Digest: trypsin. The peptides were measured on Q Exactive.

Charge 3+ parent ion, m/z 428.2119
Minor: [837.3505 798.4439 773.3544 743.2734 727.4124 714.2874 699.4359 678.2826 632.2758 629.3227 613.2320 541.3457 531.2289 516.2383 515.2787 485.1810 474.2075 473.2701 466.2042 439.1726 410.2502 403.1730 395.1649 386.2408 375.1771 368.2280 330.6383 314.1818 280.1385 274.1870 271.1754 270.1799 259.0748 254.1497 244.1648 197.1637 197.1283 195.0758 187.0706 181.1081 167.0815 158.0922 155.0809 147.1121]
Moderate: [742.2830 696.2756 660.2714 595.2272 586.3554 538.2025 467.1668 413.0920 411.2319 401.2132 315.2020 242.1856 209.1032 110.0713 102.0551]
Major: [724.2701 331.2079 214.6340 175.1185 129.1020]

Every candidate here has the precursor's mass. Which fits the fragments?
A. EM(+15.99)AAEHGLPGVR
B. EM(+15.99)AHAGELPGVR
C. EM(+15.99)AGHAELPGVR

Which one? B, EM(+15.99)AHAGELPGVR.

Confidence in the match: confident, 99%
Peak labels:
| m/z | ion |
|---|---|
| 102.0551 | a1 |
| 110.0713 | imm H |
| 155.0809 | int. PG |
| 158.0922 | y1-NH3 |
| 175.1185 | y1 |
| 181.1081 | int. AH-CO |
| 187.0706 | int. GE |
| 209.1032 | int. AH |
| 214.6340 | y4^2 |
| 254.1497 | int. PGV |
| 259.0748 | b2-H2O |
| 271.1754 | y5^2 |
| 274.1870 | y2 |
| 280.1385 | int. AHA |
| 314.1818 | y3-NH3 |
| 331.2079 | y3 |
| 395.1649 | int. HAGE |
| 410.2502 | y4-H2O |
| 411.2319 | y4-NH3 |
| 467.1668 | b4-H2O |
| 485.1810 | b4 |
| 538.2025 | b5-H2O |
| 541.3457 | y5 |
| 595.2272 | b6-H2O |
| 613.2320 | b6 |
| 678.2826 | b7-CH4SO |
| 714.2874 | a7 |
| 724.2701 | b7-H2O |
| 727.4124 | y7 |
| 742.2830 | b7 |
| 798.4439 | y8 |
| 837.3505 | b8-H2O |